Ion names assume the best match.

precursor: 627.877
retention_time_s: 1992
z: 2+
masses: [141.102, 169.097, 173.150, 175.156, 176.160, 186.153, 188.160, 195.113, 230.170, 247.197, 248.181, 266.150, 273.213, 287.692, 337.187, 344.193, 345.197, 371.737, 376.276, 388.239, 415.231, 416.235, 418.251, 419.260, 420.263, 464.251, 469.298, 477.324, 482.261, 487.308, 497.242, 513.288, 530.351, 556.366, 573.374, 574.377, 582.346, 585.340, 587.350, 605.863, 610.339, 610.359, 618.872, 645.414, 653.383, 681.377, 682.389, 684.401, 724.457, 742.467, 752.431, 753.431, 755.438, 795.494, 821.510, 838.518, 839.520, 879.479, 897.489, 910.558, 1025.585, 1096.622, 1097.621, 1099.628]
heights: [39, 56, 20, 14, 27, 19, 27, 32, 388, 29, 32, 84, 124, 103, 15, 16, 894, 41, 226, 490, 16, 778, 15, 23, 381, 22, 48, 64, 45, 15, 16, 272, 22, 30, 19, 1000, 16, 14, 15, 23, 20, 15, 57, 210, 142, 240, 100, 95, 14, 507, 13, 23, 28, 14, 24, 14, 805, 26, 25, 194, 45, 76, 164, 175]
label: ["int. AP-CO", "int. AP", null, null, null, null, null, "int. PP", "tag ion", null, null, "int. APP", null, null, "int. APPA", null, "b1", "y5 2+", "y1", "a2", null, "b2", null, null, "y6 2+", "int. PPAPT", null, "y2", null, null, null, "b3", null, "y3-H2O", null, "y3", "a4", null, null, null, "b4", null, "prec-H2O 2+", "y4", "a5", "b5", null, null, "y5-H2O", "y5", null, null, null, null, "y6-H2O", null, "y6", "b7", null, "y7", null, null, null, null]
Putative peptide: [TMT6plex]-DAPPAPTK[TMT6plex] [99%]
Molecular formula: C51[13C]8H97N11[15N]2O16
Monoisotopic mass: 1253.7385 Da
Matched intensity: 83%
Bonds covered: 7 of 7
Protein's organism: Drosophila melanogaster
Measured neutral mass: 1253.739 Da

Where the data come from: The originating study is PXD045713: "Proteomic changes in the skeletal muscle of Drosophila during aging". Species sampled: Drosophila melanogaster. Recorded for this sample: run type: fraction series; strain: w1118; material: thorax (skeletal muscle), male; mixed conditions: age 1 week and 8 weeks; fraction: 9. Proteins were cut into peptides with trypsin. MS2 spectra: HCD, acquired on Orbitrap Fusion.